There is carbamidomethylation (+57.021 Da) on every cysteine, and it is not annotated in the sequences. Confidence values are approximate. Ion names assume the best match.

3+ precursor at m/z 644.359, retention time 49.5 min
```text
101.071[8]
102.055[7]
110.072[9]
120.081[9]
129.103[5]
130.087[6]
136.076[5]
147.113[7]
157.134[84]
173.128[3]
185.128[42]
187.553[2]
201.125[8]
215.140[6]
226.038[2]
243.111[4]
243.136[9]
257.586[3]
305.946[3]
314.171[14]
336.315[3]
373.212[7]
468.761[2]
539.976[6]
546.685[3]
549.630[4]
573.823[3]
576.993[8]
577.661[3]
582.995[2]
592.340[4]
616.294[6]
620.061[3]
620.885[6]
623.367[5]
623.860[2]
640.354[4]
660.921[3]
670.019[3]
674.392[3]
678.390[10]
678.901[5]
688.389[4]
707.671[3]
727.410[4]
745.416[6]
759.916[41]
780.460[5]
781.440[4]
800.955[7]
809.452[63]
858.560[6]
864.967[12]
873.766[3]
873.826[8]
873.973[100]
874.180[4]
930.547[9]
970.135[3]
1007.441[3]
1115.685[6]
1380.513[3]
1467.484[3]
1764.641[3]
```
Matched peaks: 102.055 -> immonium E | 129.103 -> y1-H2O | 130.087 -> y1-NH3 | 136.076 -> immonium Y | 147.113 -> y1 | 157.134 -> a2 | 185.128 -> b2 | 215.140 -> internal-TI | 243.136 -> internal-LE | 314.171 -> b3 | 373.212 -> y3 | 678.390 -> y11 2+ | 759.916 -> y12 2+ | 809.452 -> y13 2+ | 864.967 -> y14-H2O 2+ | 873.973 -> y14 2+
Peptide: ALEVYDLIRTIRDPEK
Chance of being right: 0.90
Also possible: none
Modified residues: none
Molecular formula: C86H143N23O27
Monoisotopic mass: 1930.0524 Da
Explained intensity: 67%
Protein match: Cytosolic iron-sulfur assembly component 2A (CIAO2A, Q9H5X1)
Neutral mass: 1930.055 Da
Order taken from the database: A1-L2, D6-D13, P14-E15

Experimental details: The biological source of the sample is Homo sapiens. enzyme=trypsin. Method used for fragmentation: HCD.